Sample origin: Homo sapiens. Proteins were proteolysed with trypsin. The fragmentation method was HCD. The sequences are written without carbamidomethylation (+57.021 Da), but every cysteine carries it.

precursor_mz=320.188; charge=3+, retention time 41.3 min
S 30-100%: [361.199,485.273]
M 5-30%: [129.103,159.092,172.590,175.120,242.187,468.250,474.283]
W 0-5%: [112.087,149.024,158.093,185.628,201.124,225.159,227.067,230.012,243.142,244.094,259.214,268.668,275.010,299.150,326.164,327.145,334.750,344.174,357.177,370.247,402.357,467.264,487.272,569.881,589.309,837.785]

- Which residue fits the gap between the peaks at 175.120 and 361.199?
  A residue mass of 186.079, that of tryptophan (W), matches the observed gap of 186.079.

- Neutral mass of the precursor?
  The value is 957.542 Da, the product of (m/z − 1.00728) and 3.

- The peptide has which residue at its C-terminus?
  Residue: arginine (R).

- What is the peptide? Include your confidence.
  KLQDLWR, 99%

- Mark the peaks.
  175.120 is y1, 361.199 is y2, 474.283 is y3, 589.309 is y4, 242.187 is b2, 370.247 is b3, 185.628 is b3(2+), 485.273 is b4, 243.142 is b4(2+), 158.093 is y1-17, 344.174 is y2-17, 172.590 is y2-17(2+), 225.159 is b2-17, 467.264 is b4-18, 468.250 is b4-17, 244.094 is internal-QD, 357.177 is internal-LQD, 112.087 is imm R-17, 159.092 is imm W